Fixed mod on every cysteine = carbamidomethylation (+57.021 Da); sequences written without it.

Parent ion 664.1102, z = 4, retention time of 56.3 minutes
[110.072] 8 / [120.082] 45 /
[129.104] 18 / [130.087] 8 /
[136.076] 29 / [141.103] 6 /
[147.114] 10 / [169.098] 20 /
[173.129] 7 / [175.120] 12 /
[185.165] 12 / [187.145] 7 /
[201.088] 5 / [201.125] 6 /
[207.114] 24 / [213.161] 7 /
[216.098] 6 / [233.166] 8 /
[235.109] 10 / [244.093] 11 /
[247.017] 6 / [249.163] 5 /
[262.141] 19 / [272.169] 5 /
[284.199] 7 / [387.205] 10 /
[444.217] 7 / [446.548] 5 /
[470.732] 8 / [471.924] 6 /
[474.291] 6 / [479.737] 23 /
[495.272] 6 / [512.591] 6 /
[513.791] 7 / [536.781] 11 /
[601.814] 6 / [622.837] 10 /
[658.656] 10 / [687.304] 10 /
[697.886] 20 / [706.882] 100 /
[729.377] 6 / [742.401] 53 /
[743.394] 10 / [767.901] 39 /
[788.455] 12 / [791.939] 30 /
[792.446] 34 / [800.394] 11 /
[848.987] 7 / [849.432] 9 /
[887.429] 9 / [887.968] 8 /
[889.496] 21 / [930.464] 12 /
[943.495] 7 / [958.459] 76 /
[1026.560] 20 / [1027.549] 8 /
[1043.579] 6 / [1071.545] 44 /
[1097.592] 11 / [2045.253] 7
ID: ASNREELSALVAPAFAHTSQVLVDK - 99%
PTMs: none | Chemical formula: C116H189N33O38 | Theoretical neutral mass: 2652.3871 Da | Error: +9.2 ppm | Cleavages seen: 15 of 24 | Organism: Homo sapiens | Precursor neutral mass: 2652.412 Da
Fragment annotation:
ion	m/z
imm H	110.072
imm F	120.082
y(1)-18	129.104
y(1)-17	130.087
int. AP-28	141.103
y(1)	147.114
int. AP	169.098
int. LS-28	173.129
int. LV-28	185.165
int. LS	201.125
int. LV	213.161
int. SQ	216.098
y(2)	262.141
int. ALV	284.199
int. APAF	387.205
b(8)^2	444.217
b(9)-18^2	470.732
y(4)	474.291
b(9)^2	479.737
y(14)^3	495.272
y(9)^2	513.791
y(11)^2	622.837
b(6)	687.304
y(13)-18^2	697.886
y(13)^2	706.882
y(14)^2	742.401
y(7)	788.455
y(15)^2	791.939
y(15)^2 isotope	792.446
b(7)	800.394
b(8)	887.429
y(8)	889.496
a(9)	930.464
b(9)	958.459
y(9)	1026.560
b(10)	1071.545
y(10)	1097.592

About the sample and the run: The sample was obtained from Homo sapiens. Fragmentation: HCD.